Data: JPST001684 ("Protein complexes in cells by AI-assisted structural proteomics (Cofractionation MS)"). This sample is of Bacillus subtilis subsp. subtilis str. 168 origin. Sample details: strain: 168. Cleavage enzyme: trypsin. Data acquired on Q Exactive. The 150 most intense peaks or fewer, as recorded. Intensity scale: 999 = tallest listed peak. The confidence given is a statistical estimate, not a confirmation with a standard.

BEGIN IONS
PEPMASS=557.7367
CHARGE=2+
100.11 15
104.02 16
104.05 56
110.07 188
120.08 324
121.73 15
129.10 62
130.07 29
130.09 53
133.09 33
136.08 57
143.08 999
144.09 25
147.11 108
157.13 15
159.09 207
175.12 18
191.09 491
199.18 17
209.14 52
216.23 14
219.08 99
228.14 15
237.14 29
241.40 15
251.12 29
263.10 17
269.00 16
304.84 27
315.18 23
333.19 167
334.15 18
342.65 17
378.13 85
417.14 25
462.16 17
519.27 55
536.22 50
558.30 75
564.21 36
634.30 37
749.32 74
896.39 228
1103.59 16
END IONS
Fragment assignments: 147.11 y1 | 333.19 y2 | 519.27 y3 | 634.30 y4 | 749.32 y5 | 896.39 y6 | 219.08 b2 | 129.10 y1-H2O | 130.09 y1-NH3 | 315.18 y2-H2O | 191.09 a2 | 263.10 int FD | 378.13 int FDD | 417.14 int DDW | 564.21 int FDDW | 104.05 imm(M) | 120.08 imm(F) | 159.09 imm(W)
Ranked matches:
* SMFDDWWK - 99%
Modified residues: none
Matched intensity: 54%
Bonds covered: 6 of 7
Species: Bacillus subtilis
Observed mass: 1113.459 Da
Specificity: one end was not made by the enzyme
Order not shown by the fragments: S1-M2